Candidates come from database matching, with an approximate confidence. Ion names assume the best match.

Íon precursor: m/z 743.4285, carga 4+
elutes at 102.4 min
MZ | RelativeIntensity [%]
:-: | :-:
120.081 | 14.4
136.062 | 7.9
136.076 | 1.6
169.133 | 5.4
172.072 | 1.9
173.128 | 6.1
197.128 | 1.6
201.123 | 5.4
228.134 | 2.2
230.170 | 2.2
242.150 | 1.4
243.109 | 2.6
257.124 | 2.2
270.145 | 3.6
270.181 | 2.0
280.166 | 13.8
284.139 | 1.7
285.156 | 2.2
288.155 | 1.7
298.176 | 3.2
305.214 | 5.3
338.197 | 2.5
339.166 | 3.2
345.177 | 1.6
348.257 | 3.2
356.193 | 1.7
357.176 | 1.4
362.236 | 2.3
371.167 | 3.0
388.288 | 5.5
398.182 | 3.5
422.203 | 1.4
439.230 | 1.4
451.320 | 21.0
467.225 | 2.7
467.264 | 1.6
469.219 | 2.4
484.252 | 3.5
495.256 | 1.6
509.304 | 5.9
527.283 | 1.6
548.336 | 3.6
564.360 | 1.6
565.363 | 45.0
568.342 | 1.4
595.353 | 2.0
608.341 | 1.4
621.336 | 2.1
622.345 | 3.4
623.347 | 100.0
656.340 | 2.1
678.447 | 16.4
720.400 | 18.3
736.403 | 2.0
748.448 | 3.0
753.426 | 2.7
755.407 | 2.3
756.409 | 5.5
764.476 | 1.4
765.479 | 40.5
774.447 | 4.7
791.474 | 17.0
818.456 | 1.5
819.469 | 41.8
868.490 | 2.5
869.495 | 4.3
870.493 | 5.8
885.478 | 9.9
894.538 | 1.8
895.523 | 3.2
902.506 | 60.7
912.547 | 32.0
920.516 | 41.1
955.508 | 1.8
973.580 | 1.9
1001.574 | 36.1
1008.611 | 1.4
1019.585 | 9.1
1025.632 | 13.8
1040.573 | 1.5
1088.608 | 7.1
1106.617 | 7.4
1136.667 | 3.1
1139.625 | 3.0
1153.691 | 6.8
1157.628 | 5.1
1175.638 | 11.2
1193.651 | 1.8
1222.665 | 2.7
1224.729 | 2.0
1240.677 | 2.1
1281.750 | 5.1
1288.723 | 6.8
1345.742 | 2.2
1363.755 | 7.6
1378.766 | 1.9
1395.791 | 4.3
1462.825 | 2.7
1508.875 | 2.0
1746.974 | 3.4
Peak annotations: y1+ (451.32), y2+ (565.36), y3+ (678.45), y4+ (765.48), y5+ (912.55), y6+ (1025.63), y7+ (1153.69), y8+ (1224.73), y9+ (1281.75), y10+ (1395.79), y11+ (1508.88), b1+ (362.24), b2+ (509.30), b3+ (623.35), b4+ (720.40), b5+ (819.47), b6+ (920.52), b7+ (1019.59), b8+ (1106.62), b9+ (1193.65), b11+ (1363.76), b12+ (1462.83), b15+ (1746.97), y2-NH3+ (548.34), y4-NH3+ (748.45), y5-H2O+ (894.54), y5-NH3+ (895.52), y6-NH3+ (1008.61), y7-NH3+ (1136.67), y7-H2O++ (568.34), y10-NH3+ (1378.77), b6-H2O+ (902.51), b7-H2O+ (1001.57), b8-H2O+ (1088.61), b9-H2O+ (1175.64), b10-H2O+ (1288.72), b11-H2O+ (1345.74), a3+ (595.35), a5+ (791.47), int PV-CO (169.13), int NG (172.07), int VT-CO (173.13), int PV (197.13), int VT (201.12), int LN (228.13), int QL (242.15), int NGA (243.11), int GAQ (257.12), int TVS-H2O (270.15), int LGV (270.18), int PVT-H2O (280.17), int LNG (285.16), int TVS (288.16), int PVT (298.18), int SSLG (345.18), int LNGA (356.19), int NGAQ (371.17), Imm-F (120.08), intact tag (305.21)
Leading candidate: (+304.21)-GFNPVTVSSLGVLNGAQLFSLNK(+304.21) [confident, 99%]
PTMs: a TMTpro tag on the N-terminus and a TMTpro tag on K23 | Elemental formula: C123[13C]14H222N30[15N]4O38 | Cleavages seen: 21 of 22 | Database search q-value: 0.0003 | Observed mass: 2969.685 Da | Residues the ladder does not order: L10-G11

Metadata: Sample: Rattus norvegicus. Sample conditions: material: hippocampus; time: aged (70 weeks old at start); tmt mix: ethanol gavage and water gavage rats; fraction: 2. Digestion: trypsin. Measured on Q Exactive HF.